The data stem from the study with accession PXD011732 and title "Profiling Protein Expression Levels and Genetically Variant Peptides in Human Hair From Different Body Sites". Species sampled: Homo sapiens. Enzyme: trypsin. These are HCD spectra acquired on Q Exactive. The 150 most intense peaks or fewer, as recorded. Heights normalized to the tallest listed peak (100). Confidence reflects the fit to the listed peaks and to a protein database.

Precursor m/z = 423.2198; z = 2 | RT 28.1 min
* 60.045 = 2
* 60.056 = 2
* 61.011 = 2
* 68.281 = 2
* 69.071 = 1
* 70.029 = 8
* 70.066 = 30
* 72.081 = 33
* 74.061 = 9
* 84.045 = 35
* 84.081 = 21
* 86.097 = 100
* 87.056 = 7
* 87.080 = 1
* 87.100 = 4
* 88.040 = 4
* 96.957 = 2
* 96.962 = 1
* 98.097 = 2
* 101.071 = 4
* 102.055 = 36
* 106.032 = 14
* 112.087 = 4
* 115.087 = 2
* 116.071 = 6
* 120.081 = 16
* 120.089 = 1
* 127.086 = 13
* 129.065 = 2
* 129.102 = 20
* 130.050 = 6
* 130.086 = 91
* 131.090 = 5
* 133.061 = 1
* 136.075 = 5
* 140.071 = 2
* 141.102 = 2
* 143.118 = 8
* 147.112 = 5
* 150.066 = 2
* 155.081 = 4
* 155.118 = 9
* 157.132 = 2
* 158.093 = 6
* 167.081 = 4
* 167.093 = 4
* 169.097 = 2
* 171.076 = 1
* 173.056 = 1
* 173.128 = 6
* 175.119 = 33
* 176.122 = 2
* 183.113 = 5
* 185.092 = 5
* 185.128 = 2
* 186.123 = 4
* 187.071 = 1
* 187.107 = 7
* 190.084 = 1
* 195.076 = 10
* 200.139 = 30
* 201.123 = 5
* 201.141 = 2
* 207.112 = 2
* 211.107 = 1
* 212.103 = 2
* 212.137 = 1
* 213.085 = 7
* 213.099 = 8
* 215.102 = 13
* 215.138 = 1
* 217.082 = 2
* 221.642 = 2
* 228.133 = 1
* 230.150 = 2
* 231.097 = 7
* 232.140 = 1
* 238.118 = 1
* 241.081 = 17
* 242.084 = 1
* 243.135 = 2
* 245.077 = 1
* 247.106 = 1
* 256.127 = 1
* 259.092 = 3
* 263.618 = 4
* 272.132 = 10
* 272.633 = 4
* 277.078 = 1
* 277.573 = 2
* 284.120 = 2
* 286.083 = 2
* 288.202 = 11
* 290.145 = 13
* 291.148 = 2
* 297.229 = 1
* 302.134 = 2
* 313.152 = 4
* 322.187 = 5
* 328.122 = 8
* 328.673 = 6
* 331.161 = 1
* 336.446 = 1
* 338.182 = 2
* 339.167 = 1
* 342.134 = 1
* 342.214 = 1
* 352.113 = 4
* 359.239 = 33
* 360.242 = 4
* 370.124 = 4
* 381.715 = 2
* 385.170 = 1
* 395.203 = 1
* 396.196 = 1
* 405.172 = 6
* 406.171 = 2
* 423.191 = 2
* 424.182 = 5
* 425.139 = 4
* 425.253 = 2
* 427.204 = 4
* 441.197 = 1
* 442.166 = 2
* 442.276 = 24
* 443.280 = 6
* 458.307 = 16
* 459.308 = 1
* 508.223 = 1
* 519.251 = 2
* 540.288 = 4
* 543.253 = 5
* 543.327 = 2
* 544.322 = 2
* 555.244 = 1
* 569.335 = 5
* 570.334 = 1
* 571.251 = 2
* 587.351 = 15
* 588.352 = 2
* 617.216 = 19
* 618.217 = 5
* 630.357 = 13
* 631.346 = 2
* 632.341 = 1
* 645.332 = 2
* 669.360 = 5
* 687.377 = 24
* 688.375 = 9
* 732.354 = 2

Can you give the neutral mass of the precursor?
Mass (neutral) 844.425 Da, computed as (m/z − 1.00728) × 2.

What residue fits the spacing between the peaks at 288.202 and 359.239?
A gap of 71.037 fits alanine (A), residue mass 71.037.

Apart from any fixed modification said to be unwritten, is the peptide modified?
None.

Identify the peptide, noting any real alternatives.
1. EEEVALR	99%

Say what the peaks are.
imm. V: 72.081
imm. E-H2O: 84.045
imm. L/I: 86.097
imm. L/I M+1: 87.100
a1: 102.055
imm. R-NH3: 112.087
y1-NH3: 158.093
y1: 175.119
y1 M+1: 176.122
a2: 231.097
b2-H2O: 241.081
b2-H2O M+1: 242.084
b2: 259.092
y2: 288.202
y3-NH3: 342.214
y3: 359.239
y3 M+1: 360.242
b3-H2O: 370.124
y4: 458.307
y4 M+1: 459.308
y5-H2O: 569.335
y5-H2O M+1: 570.334
y5: 587.351
y5 M+1: 588.352